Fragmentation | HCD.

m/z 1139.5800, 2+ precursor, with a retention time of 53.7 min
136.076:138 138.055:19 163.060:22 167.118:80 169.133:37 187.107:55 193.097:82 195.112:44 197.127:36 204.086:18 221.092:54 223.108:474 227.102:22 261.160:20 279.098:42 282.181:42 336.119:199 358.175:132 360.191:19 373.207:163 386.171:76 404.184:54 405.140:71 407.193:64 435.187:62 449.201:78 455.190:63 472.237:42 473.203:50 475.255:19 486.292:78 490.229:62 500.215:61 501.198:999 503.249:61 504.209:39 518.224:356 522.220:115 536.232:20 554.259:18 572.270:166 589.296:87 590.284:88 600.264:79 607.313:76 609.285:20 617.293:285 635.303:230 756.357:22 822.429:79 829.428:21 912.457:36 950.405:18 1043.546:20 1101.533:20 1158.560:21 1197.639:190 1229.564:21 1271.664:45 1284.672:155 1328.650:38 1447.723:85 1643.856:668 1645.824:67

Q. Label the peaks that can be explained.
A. 373.207: y3; 486.292: y4; 829.428: y7; 1197.639: y11; 1284.672: y12; 1447.723: y13; 1643.856: y15; 822.429: y15++; 221.092: b2; 336.119: b3; 435.187: b4; 522.220: b5; 635.303: b6; 504.209: b5-H2O; 617.293: b6-H2O; 193.097: a2; 407.193: a4; 607.313: a6; 360.191: PVY internal; 136.076: imm(Y)

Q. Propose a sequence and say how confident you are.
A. GYDVSIPVYSPLSAEVDLPEK
Assignment confidence: 0.99
Lower-ranked matches: none

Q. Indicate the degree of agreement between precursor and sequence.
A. The theoretical m/z is 1139.5781, which gives an error of +1.7 ppm.